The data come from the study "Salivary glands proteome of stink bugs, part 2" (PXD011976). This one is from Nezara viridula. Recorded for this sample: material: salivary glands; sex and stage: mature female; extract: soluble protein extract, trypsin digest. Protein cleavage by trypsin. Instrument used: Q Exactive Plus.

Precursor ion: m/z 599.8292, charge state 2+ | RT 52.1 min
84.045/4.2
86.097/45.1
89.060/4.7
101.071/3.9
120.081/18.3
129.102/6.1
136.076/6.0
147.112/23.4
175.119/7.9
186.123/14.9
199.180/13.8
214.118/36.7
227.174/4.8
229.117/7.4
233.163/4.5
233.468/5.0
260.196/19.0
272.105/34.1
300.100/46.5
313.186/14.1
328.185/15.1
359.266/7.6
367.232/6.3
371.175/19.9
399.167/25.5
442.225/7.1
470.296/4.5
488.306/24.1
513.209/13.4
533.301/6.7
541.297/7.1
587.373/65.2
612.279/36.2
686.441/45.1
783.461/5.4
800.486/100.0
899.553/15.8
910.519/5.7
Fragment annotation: Imm-E-H2O (84.045), Imm-L/I (86.097), y1-H2O+ (129.102), y1+ (147.112), int. VN-CO (186.123), int. VN (214.118), int. VE (229.117), y2+ (260.196), a3+ (272.105), b3+ (300.100), int. VVN (313.186), int. VVE (328.185), y3+ (359.266), a4+ (371.175), b4+ (399.167), int. NVVE (442.225), y4-H2O+ (470.296), y4+ (488.306), b5+ (513.209), y5+ (587.373), b6+ (612.279), y6+ (686.441), y7-NH3+ (783.461), y7+ (800.486), y8+ (899.553)
Peptide: C(pyrocam)GVVNVVEVLK, 0.70
Measured neutral mass: 1197.644 Da